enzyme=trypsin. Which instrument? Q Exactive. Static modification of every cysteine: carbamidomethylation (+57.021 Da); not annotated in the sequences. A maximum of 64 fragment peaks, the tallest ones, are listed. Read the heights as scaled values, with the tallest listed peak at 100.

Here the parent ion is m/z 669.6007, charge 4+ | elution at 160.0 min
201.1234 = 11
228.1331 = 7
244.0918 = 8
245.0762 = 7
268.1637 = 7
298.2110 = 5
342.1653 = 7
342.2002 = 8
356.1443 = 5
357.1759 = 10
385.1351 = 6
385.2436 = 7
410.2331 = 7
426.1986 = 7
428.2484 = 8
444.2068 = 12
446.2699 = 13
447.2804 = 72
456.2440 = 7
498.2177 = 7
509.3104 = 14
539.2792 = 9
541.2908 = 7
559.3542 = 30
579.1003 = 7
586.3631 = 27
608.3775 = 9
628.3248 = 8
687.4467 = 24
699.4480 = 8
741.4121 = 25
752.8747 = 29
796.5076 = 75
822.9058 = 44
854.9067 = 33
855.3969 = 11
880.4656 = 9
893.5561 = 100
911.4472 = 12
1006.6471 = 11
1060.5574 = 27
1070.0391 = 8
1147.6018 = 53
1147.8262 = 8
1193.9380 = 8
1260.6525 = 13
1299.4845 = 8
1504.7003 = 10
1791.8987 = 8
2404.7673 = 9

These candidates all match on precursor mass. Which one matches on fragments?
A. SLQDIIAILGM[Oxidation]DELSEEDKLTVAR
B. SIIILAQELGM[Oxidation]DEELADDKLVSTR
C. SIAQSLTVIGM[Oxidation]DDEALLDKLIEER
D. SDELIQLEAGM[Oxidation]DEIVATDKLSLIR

A

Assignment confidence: near certain
Identified fragments: 201.1234 = b2, 268.1637 = y7^3+, 298.2110 = int(IIA), 342.2002 = int(DII), 357.1759 = int(LQD), 426.1986 = b4-H2O, 444.2068 = b4, 446.2699 = y4, 539.2792 = b5-H2O, 559.3542 = y5, 687.4467 = y6, 741.4121 = b7, 752.8747 = y13^2+, 822.9058 = y15-CH4SO^2+, 854.9067 = y15^2+, 911.4472 = y16^2+, 1060.5574 = y9, 1147.6018 = y10
Likely co-fragmented peptide: VVSVIGAVVDVQFDEDLPPILNALR/4 at m/z 670.38, with 385.2436 = b4, 586.3631 = y5, 699.4480 = y6, 893.5561 = y8